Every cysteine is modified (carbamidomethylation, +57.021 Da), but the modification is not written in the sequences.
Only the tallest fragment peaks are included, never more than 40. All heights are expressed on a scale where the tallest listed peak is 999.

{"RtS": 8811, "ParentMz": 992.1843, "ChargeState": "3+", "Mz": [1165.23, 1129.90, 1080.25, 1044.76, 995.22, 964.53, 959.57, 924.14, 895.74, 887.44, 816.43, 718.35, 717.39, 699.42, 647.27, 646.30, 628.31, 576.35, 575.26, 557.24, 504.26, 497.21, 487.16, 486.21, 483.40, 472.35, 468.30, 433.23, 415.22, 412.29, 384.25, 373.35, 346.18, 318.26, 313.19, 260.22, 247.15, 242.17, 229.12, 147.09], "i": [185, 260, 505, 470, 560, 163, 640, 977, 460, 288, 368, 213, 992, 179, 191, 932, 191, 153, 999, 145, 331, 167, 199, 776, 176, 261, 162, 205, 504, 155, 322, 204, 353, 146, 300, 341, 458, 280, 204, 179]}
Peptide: [Acetyl]-FGVSAAAAVAVAAGPAEAAEEKTEFDVILK
Confidence in the match: strong, 90%
Alternative assignments: none
Modifications: acetylation on the N-terminus
Error: -0.8 ppm
Matched intensity: 91%
Backbone bonds with an ion: 18 of 29
Measured neutral mass: 2973.531 Da
Peak assignments: 147.09 [y1] | 260.22 [y2] | 373.35 [y3] | 472.35 [y4] | 964.53 [y8] | 895.74 [y16++] | 924.14 [y17++] | 959.57 [y18++] | 995.22 [y19++] | 1044.76 [y20++] | 1080.25 [y21++] | 1129.90 [y22++] | 1165.23 [y23++] | 247.15 [b2] | 346.18 [b3] | 433.23 [b4] | 504.26 [b5] | 575.26 [b6] | 646.30 [b7] | 717.39 [b8] | 816.43 [b9] | 887.44 [b10] | 242.17 [y2-H2O] | 229.12 [b2-H2O] | 415.22 [b4-H2O] | 486.21 [b5-H2O] | 557.24 [b6-H2O] | 628.31 [b7-H2O] | 699.42 [b8-H2O] | 318.26 [a3] | 487.16 [b5-H2O isotope] | 576.35 [b6 isotope] | 647.27 [b7 isotope] | 718.35 [b8 isotope]

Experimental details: Sample conditions: organism: Salmonella enterica serovar Typhimurium; material: cells; medium: M9CA medium with glucose. The digesting enzyme was trypsin. Data were collected on Orbitrap Fusion Lumos. Low-resolution MS/MS; allow 0.5 m/z on fragment masses.